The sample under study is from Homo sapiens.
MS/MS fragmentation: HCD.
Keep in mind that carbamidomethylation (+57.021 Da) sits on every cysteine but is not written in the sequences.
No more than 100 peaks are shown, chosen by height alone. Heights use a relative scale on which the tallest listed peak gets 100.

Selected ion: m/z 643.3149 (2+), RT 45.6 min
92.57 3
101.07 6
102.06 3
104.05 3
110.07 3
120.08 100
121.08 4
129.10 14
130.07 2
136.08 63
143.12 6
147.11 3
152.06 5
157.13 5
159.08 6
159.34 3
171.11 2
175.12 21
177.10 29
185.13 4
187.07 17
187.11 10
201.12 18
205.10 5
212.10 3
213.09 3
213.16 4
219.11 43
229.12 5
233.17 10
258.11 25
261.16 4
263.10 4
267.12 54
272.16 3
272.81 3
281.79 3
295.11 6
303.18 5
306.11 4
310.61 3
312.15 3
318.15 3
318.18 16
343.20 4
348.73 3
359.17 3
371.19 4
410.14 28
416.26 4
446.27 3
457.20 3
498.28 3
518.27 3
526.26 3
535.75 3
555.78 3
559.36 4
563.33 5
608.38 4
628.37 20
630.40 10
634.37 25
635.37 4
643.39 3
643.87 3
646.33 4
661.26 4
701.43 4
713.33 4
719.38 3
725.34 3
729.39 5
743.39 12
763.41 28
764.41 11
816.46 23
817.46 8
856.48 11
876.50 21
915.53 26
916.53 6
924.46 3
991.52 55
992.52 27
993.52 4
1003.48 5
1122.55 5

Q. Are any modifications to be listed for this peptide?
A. Nope.

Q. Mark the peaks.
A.
175.12: y1
303.18: y2
416.26: y3
563.33: y4
634.37: y5
763.41: y6
876.50: y7
991.52: y8
1122.55: y9
295.11: b2
410.14: b3
267.12: a2
201.12: int(DL-CO)
219.11: int(AF)
229.12: int(DL)
233.17: int(FL-CO)
261.16: int(FL)
101.07: Q immonium
102.06: E immonium
104.05: M immonium
120.08: F immonium
136.08: Y immonium
121.08: F immonium M+1
635.37: y5 M+1
764.41: y6 M+1

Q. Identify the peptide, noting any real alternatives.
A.
1. YMDLEAFLQR (high, 99%)
Probably co-isolated: GEAIVDAALSALR (2+, m/z 643.36): b2 187.07, b3 258.11, b4 371.19, y4 446.27, y5 559.36, y7 701.43, y8 816.46, y9 915.53